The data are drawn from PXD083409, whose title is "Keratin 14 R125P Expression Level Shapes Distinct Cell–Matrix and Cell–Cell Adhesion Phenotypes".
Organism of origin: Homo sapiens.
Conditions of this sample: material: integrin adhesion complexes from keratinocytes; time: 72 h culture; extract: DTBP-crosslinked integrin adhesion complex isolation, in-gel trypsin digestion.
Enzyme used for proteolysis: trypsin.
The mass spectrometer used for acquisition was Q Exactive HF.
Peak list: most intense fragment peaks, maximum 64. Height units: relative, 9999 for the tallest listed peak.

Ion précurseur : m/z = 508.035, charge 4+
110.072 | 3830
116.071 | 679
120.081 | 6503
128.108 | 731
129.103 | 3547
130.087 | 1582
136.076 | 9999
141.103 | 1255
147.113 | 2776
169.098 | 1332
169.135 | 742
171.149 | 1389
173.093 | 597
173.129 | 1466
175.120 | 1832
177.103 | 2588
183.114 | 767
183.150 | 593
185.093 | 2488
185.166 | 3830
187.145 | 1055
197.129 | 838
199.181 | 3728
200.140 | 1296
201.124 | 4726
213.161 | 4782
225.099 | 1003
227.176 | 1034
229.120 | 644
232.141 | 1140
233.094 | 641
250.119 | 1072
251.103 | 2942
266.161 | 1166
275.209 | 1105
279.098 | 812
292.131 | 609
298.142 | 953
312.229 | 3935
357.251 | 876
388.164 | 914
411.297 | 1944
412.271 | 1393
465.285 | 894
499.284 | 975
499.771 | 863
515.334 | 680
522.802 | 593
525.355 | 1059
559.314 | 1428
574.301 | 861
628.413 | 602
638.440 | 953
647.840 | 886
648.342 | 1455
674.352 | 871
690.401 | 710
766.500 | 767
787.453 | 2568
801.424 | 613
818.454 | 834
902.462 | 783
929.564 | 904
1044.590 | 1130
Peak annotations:
110.072 → immonium H
129.103 → y1-H2O
130.087 → y1-NH3
136.076 → immonium Y
147.113 → y1
185.166 → a2
213.161 → b2
275.209 → y2
298.142 → internal PAE
312.229 → b3
411.297 → b4
412.271 → y3
465.285 → y7²⁺
522.802 → y8²⁺
525.355 → y4
638.440 → y5
766.500 → y6
929.564 → y7
1044.590 → y8
Candidate peptides:
* VLVVPAENYDYQILHKK (99%)
Matched intensity: 43%
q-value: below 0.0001
From protein: Laminin subunit alpha-3 (LAMA3, Q16787)
Order not fixed by the main ion series: V1-L2, P5-Y9